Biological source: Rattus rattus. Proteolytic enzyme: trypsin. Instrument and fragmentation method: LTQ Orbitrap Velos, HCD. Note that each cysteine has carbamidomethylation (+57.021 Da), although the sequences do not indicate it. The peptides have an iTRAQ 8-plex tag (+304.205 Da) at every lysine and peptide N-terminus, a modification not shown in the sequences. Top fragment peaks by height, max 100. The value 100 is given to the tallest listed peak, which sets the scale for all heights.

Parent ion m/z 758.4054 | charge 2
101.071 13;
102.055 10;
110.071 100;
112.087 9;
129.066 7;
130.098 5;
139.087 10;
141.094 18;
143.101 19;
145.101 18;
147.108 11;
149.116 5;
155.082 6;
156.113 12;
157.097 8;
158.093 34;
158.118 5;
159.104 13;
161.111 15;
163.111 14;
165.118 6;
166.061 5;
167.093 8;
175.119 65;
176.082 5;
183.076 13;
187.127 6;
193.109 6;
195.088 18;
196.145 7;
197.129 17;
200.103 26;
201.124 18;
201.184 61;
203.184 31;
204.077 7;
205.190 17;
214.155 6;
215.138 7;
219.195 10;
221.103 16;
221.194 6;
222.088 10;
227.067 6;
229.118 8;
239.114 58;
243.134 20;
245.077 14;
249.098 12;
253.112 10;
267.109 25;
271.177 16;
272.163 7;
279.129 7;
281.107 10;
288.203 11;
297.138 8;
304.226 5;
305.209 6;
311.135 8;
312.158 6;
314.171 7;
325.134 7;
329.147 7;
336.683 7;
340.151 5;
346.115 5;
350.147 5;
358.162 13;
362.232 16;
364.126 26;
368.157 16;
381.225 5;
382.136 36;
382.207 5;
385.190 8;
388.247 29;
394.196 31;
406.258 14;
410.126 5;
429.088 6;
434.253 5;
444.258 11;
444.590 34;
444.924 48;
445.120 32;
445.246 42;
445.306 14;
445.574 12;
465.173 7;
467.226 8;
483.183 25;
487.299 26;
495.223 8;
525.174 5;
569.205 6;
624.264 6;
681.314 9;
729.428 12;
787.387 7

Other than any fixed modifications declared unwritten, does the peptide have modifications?
Negative.

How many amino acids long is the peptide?
Residue count: 10.

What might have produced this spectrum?
  THEDIEAQIR - 99%

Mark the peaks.
101.071 (imm(Q)), 102.055 (imm(E)), 110.071 (imm(H)), 112.087 (imm(R-NH3)), 158.093 (y1-NH3), 175.119 (y1), 271.177 (y2-NH3), 288.203 (y2), 305.209 (whole tag), 406.258 (b1), 487.299 (y4), 729.428 (y6), 787.387 (b4)

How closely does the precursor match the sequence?
With a calculated m/z of 758.4071, the error comes to -2.2 ppm.